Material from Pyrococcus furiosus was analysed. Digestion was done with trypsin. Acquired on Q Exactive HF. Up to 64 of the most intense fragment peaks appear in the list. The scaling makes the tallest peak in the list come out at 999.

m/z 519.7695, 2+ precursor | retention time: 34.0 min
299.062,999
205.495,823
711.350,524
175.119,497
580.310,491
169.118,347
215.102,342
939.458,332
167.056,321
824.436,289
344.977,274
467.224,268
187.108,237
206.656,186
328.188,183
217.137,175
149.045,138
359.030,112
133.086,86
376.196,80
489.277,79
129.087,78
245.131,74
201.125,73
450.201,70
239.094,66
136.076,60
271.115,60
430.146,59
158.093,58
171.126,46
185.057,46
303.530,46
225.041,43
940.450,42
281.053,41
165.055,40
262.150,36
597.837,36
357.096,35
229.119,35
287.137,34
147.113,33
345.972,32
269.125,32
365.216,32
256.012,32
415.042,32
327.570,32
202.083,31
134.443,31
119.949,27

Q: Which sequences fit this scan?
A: {"VDLMLYER": "99%"}

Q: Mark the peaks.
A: 175.119 [y1], 467.224 [y3], 580.310 [y4], 711.350 [y5], 824.436 [y6], 939.458 [y7], 215.102 [b2], 328.188 [b3], 158.093 [y1-NH3], 287.137 [y2-NH3], 450.201 [y3-NH3], 187.108 [a2], 201.125 [internal-DL-CO], 217.137 [internal-LM-CO], 229.119 [internal-DL], 245.131 [internal-LM], 136.076 [Y immonium]

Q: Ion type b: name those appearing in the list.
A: b2 and b3.

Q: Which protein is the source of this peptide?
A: DUF655 domain-containing protein (PFDSM3638_09365, A0A5C0XXH2), residues 66 to 73.